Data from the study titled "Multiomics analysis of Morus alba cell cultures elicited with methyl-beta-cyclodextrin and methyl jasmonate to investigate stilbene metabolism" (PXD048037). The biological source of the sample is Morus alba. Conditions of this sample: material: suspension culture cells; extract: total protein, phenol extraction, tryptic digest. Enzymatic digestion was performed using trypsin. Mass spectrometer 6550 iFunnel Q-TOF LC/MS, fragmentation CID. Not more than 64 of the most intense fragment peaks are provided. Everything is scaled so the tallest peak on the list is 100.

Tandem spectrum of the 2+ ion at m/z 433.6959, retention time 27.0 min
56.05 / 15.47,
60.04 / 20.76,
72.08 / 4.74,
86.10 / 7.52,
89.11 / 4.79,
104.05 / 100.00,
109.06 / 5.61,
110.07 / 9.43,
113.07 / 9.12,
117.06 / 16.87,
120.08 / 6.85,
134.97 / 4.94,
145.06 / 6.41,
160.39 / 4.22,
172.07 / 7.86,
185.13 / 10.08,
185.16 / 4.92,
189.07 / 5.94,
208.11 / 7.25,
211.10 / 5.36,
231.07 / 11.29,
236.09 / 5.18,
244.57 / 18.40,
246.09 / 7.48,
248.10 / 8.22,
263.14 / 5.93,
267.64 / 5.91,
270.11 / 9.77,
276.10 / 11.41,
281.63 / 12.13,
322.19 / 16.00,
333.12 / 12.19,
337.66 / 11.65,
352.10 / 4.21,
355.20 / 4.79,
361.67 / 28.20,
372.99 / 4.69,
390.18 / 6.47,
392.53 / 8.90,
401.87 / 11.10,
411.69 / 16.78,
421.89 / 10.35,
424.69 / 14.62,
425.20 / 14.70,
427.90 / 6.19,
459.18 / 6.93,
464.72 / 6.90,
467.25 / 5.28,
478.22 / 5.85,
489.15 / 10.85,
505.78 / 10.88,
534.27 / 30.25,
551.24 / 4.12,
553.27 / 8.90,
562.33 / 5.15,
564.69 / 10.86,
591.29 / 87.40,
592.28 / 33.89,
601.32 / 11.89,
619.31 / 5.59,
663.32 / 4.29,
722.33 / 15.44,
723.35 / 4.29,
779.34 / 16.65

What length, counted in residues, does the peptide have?
Residue count: 8.

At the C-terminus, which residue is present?
Arginine, symbol R.

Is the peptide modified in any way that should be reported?
None.

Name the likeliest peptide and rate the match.
SGMGPDFR
Match confidence: 90%

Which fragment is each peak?
  322.19 y2 +FR
  534.27 y4 +PD
  267.64 y4²⁺
  591.29 y5 +G
  722.33 y6 +M
  361.67 y6²⁺
  779.34 y7 +G
  390.18 y7²⁺
  145.06 b2 +SG
  276.10 b3 +M
  333.12 b4 +G
  60.04 a1
  117.06 a2
  248.10 a3
  424.69 prec-H2O²⁺
  189.07 int(GM)
  104.05 imm M
  120.08 imm F

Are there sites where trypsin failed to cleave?
The peptide contains none.

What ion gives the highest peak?
m/z 104.05 is due to imm M, that is, the immonium ion of methionine.

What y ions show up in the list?
y2, y4, y5, y6 and y7.

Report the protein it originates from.
Proteasome subunit alpha type-2-B (L484_001727, W9QP87, Morus notabilis), residues 33 to 40; it is shared, with other genes numbering 1.